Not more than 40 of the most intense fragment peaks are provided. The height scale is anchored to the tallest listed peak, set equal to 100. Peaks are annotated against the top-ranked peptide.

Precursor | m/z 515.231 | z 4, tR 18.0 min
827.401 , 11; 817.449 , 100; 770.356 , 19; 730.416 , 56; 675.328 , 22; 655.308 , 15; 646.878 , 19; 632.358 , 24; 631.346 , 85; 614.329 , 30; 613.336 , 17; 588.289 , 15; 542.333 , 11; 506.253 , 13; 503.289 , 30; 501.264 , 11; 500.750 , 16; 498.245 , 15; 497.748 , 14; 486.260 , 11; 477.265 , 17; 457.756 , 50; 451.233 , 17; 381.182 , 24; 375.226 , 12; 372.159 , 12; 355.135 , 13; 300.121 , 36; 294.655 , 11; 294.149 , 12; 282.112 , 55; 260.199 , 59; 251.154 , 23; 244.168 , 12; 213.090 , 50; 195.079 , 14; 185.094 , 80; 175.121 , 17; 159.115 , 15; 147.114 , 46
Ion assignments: {"y5": 675.328, "y3": 451.233, "y1": 175.121, "y8^2+": 500.750, "y4": 588.289, "y4^2+": 294.655}
Proposed sequence: QNC[+57.0215]SQHESSPDISHFER (prob. 0.90)
PTMs: carbamidomethylation on C3
Protein: Interleukin-6 receptor subunit beta (IL6ST, P40189)
Protein positions: 817-833
Protein's organism: Homo sapiens
Observed mass: 2056.895 Da
Order not fixed by the main ion series: Q1-S9, P10-I12, F15-E16

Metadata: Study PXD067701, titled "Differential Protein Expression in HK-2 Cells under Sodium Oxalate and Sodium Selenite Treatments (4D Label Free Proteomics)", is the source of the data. The sample under study is from Homo sapiens. Sample details: strain: HK-2; material: cells. Protein cleavage by trypsin. The peptide ions were fragmented by HCD; the mass spectrometer was Q Exactive.